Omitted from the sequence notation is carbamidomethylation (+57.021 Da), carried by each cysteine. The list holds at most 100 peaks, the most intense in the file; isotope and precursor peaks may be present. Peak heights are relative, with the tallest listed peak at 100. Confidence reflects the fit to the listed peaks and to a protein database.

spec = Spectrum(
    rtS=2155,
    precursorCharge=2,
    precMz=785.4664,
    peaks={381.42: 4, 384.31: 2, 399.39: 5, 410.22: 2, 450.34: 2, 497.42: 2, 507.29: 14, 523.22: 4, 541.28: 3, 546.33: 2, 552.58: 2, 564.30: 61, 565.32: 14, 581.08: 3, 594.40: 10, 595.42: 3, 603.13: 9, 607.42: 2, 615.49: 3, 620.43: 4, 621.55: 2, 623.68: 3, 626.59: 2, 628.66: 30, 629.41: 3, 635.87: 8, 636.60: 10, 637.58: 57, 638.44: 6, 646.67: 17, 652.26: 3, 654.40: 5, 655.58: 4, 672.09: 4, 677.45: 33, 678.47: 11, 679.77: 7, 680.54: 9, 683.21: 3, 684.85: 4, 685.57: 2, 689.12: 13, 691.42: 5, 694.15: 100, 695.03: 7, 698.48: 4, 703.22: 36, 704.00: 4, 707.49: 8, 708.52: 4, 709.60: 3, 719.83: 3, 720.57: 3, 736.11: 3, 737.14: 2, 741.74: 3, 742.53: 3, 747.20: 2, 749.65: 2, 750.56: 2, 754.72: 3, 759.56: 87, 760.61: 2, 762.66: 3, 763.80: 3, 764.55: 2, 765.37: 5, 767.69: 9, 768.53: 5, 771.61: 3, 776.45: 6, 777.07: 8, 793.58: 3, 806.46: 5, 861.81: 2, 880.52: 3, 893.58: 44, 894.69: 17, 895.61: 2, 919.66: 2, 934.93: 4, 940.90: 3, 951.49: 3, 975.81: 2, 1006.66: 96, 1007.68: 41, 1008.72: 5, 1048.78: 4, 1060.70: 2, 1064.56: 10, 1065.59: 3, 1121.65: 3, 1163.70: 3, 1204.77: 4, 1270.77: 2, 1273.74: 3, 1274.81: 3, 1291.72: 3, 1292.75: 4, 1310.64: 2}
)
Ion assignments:
564.30  y5
677.45  y6
1060.70  y10
1270.77  y12
635.87  y12++
893.58  b9
1006.66  b10
1204.77  b12
603.13  b12++
1291.72  b13
646.67  b13++
703.22  b14++
546.33  y5-H2O
620.43  b6-H2O
1273.74  b13-H2O
565.32  y5 isotope
678.47  y6 isotope
894.69  b9 isotope
1007.68  b10 isotope
Proposed peptide: LGEPIKAAILPTSIF
Certainty: firm
Modifications: none
Elemental formula: C75H124N16O20
Calculated mass: 1568.9178 Da
Share of listed intensity explained: 41%
Bond coverage: 7 of 14
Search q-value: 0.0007
Source protein: Protein arginine N-methyltransferase 5 (PRMT5, O14744)
Protein positions: 222-236
Protein's organism: Homo sapiens
Precursor neutral mass: 1568.918 Da

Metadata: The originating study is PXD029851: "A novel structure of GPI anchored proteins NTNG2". The sample under study is from Homo sapiens. Sample conditions: strain: Expi293F; material: purified protein from PI-PLC-released cell supernatant; genotype: transient expression of HA-NTNG2; extract: HA affinity purification, in-gel chymotrypsin digest. Enzyme used for proteolysis: chymotrypsin. Note that the instrument was LTQ Orbitrap Velos. Fragment tolerance: 0.5 m/z.